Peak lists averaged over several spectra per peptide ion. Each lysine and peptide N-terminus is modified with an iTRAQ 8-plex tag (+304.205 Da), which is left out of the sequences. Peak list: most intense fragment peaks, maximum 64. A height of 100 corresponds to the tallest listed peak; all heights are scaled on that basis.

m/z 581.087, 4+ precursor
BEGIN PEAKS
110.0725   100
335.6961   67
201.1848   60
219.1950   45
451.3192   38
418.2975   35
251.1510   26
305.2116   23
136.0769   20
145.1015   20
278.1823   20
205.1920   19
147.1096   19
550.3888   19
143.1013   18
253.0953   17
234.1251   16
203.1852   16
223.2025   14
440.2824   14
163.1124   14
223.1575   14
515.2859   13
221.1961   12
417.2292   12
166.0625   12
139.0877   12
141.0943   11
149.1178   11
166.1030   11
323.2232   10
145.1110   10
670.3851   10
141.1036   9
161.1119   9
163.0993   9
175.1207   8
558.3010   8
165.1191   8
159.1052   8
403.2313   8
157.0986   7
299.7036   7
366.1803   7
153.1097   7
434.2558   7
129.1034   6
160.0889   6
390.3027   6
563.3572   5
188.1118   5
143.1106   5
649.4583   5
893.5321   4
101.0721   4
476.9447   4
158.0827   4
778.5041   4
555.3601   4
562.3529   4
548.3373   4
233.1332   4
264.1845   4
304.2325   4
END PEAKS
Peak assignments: 451.3192 [y1 +K], 550.3888 [y2 +V], 649.4583 [y3 +V], 778.5041 [y4 +E], 893.5321 [y5 +D], 418.2975 [b1 +L], 555.3601 [b2 +H], 278.1823 [b2^2], 670.3851 [b3 +D], 335.6961 [b3^2], 417.2292 [b4^2 +Y], 476.9447 [b6^3 +YK], 515.2859 [b7^3 +D], 558.3010 [b8^3 +E], 390.3027 [a1], 110.0725 [imm H], 136.0769 [imm Y], 305.2116 [cleaved tag]
Call: LHDYYKDEVVK (prob. 99%)
Formula: C86[13C]21H169N24[15N]3O29
Calculated monoisotopic mass: 2320.3195 Da
Backbone bonds with an ion: 9 of 10
Source protein: Large ribosomal subunit protein uL5 (rplE, P62399)
Order taken from the database: Y5-K6

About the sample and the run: The sample comes from Escherichia coli. Dissociation method: HCD.